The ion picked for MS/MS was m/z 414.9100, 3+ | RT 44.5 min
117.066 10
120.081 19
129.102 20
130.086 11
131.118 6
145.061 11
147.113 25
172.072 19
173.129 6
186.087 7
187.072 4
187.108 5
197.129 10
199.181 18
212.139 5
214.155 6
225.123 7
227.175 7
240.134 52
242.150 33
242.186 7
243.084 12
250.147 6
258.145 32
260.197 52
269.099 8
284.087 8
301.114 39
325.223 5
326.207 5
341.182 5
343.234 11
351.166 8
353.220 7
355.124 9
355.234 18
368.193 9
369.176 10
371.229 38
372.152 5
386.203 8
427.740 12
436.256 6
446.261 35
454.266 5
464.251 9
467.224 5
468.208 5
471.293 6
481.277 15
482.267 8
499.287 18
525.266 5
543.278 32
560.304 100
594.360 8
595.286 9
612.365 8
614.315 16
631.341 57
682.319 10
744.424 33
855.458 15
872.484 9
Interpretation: GSIIQLANGELK, 90%
Modified residues: none; Calculated monoisotopic mass: 1241.6980 Da; Error: +8.2 ppm; Share of listed intensity explained: 79%; Cleavages seen: 9 of 11; Source protein: Ataxin-1 (ATXN1, P54253); Residues: 577-588; Organism: Homo sapiens; Precursor neutral mass: 1241.708 Da
Ion assignments: 117.066 a2+, 129.102 y1-H2O+, 130.086 y1-NH3+, 145.061 b2+, 147.113 y1+, 172.072 NG internal, 186.087 AN internal, 187.072 GE internal, 199.181 II-CO internal, 214.155 IQ-CO internal, 227.175 II internal, 240.134 b3-H2O+, 242.150 IQ internal, 242.186 y2-H2O+, 258.145 b3+, 260.197 y2+, 301.114 NGE internal, 343.234 a4+, 353.220 b4-H2O+, 355.234 IIQ internal, 371.229 b4+, 372.152 ANGE internal, 427.740 y8-H2O++, 446.261 y4+, 471.293 a5+, 481.277 b5-H2O+, 499.287 b5+, 543.278 y5-NH3+, 560.304 y5+, 594.360 b6-H2O+, 612.365 b6+, 614.315 y6-NH3+, 631.341 y6+, 744.424 y7+, 855.458 y8-NH3+, 872.484 y8+

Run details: The sample originates from Homo sapiens. The enzyme used for digestion was trypsin. Spectra were acquired by HCD fragmentation.